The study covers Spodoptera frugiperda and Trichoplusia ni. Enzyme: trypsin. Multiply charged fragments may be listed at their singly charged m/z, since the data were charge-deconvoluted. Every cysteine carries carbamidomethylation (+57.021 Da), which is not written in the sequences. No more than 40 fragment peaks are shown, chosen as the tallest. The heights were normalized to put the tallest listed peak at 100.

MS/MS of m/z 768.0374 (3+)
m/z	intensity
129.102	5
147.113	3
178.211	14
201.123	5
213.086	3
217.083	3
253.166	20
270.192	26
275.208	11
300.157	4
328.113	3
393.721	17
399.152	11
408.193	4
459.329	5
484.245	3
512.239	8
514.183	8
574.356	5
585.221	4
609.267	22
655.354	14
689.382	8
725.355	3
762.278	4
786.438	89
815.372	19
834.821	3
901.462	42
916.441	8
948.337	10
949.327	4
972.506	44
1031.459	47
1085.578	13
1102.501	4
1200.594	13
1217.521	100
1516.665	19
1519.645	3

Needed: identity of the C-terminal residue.
K (lysine).

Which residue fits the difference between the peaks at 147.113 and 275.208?
The spacing comes out at 128.095. That corresponds to lysine (K), residue mass 128.095.

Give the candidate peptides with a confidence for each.
IRPSSGGCTDADLADPDDAIKK, 0.99

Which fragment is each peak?
ion	m/z
b(12)	1217.52
y(7)	786.44
b(10)	1031.46
y(9)	972.51
y(8)	901.46
b(2)	270.19
b(12)(2+)	609.27
b(2)-NH3	253.17
b(8)	815.37
b(15)	1516.67
y(7)(2+)	393.72
b(7)	655.35
y(10)	1085.58
y(11)	1200.59
y(2)	275.21
int ADPD	399.15
y(6)	689.38
b(9)	916.44
y(5)	574.36
y(1)-H2O	129.10
y(4)	459.33
b(11)	1102.50
int ADL	300.16
b(8)(2+)	408.19
int DPD	328.11
int DP	213.09
int TD	217.08
y(1)	147.11